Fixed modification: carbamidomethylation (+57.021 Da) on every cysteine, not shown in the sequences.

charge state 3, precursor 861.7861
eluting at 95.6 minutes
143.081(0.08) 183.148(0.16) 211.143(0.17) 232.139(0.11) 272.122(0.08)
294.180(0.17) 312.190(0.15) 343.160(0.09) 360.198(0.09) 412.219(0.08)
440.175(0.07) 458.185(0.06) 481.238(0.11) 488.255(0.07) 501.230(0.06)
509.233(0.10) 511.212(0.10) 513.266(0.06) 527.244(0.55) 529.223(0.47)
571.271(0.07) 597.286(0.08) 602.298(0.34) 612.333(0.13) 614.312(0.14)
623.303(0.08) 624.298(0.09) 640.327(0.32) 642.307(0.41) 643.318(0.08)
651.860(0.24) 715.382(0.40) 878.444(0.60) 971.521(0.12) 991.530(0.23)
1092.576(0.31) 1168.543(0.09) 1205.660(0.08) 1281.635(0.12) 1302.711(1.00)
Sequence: AAEEGAIPSLNDIPLTLYINQQGR [firm]
Modifications: none | Calculated mass: 2582.3340 Da | Protein: GIY-YIG domain-containing protein (AXG93_4295s1590, A0A176WC33) | Neutral mass: 2582.336 Da | Residues whose order the peaks leave open: E4-G5, P8-D12, G23-R24
Fragment ions:
ion	m/z
b2	143.08
internal IP-CO	183.15
internal IP	211.14
y2	232.14
b3	272.12
internal PLT-H2O	294.18
internal PLT	312.19
internal LND	343.16
y3	360.20
internal PSLN	412.22
b5-H2O	440.18
b5	458.19
y4	488.26
a6	501.23
b6-H2O	511.21
internal PSLND	527.24
b6	529.22
y5	602.30
a7	614.31
b7-H2O	624.30
internal PSLNDI	640.33
b7	642.31
y11 2+	651.86
y6	715.38
y7	878.44
y17 2+	971.52
y8	991.53
y9	1092.58
b12	1168.54
y10	1205.66
b13	1281.64
y11	1302.71

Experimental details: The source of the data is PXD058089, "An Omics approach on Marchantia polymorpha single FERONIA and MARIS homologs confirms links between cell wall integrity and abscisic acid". Material from Marchantia polymorpha was analysed. Thalli with rhizoids ground, urea/DTT extraction, chloroform-methanol precipitation, trypsin digest; pooled library SCX StageTip fractionation; EASY-nLC 1200 C18 nanoLC, Q Exactive Plus, data-dependent Top15 HCD. Sample details: run type: fraction series; material: thallus with rhizoids; pooled conditions: Tak-1, Tak-2, Mpfer-1, Mpmri-1; extract: strong cation exchange fractionation; fraction: SCX fraction 6. The protein sample was treated with trypsin for digestion. MS/MS on Q Exactive Plus, fragmentation by HCD.